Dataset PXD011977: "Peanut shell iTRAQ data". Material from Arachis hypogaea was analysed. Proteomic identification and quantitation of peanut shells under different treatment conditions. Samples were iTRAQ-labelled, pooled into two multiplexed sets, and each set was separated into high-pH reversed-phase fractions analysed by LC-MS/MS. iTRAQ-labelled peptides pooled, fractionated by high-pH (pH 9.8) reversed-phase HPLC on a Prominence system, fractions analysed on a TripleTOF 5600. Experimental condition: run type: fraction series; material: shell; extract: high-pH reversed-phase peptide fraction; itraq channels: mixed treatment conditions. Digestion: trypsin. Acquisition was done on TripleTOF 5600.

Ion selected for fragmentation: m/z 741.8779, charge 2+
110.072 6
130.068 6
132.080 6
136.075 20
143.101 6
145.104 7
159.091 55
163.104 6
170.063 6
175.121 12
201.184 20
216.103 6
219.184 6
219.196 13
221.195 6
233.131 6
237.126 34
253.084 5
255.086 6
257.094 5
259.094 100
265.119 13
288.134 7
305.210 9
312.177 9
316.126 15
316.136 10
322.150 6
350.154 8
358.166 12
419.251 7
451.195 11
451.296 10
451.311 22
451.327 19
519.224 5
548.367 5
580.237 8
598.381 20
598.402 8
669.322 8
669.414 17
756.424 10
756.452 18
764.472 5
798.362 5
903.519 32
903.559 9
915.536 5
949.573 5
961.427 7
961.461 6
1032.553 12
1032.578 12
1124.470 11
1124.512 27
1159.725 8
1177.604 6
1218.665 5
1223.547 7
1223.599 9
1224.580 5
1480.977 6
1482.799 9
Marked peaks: 159.09 imm(W) | 237.13 a2 | 903.52 y5 | 451.31 y1 | 136.08 imm(Y) | 598.38 y2 | 756.45 y4 | 669.41 y3 | 265.12 b2 | 1032.58 y6 | 451.20 b3 | 305.21 whole tag | 580.24 b4 | 1218.67 y7
Leading candidate: TYWEFSAFK[+304.2054] (confidence 99%)
Modified residues: an iTRAQ 8-plex tag on K9 | Elemental formula: C66[13C]7H99N14[15N]O18 | Calculated mass: 1481.7498 Da | Matched intensity: 35% | Cleavages seen: 7 of 8 | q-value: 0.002 | Measured neutral mass: 1481.741 Da | Order taken from the database: T1-Y2